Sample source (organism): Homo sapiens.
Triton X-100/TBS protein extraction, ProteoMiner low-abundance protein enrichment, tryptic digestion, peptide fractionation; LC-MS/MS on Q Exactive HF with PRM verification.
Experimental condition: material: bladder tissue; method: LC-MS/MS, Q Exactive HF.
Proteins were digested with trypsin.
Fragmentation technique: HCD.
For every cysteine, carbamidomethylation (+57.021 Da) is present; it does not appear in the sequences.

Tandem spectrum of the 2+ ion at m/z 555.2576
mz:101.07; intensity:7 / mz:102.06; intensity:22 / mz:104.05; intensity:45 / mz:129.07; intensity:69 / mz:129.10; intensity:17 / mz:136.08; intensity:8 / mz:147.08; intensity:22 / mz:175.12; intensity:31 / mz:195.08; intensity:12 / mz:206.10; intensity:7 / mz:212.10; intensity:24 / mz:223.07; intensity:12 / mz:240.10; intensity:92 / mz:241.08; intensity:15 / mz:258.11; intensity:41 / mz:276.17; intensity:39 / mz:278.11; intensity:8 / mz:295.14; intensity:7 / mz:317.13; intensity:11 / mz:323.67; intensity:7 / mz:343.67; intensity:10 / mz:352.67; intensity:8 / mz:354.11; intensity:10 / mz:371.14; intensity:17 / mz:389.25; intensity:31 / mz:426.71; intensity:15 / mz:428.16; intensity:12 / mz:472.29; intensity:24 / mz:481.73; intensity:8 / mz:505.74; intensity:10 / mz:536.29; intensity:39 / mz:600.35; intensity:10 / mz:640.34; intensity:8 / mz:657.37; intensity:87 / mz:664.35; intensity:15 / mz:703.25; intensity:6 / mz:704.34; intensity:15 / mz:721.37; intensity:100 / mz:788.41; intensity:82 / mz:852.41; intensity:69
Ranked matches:
  EQMGQM[Oxidation]LTR, probability 0.99
Mods: oxidation on M6; Cleavages seen: 7 of 8; Species: Homo sapiens
Identified fragments: 101.07 = Q immonium, 102.06 = a1, 104.05 = M immonium, 175.12 = y1, 240.10 = b2-18, 241.08 = b2-17, 258.11 = b2, 276.17 = y2, 317.13 = int(QMG), 323.67 = y5-18^2+, 352.67 = y6-17^2+, 371.14 = b3-18, 389.25 = y3, 426.71 = y7^2+, 428.16 = b4-18, 472.29 = y4-64, 481.73 = y8-18^2+, 536.29 = y4, 600.35 = y5-64, 657.37 = y6-64, 664.35 = y5, 703.25 = b6-18, 704.34 = y6-17, 721.37 = y6, 788.41 = y7-64, 852.41 = y7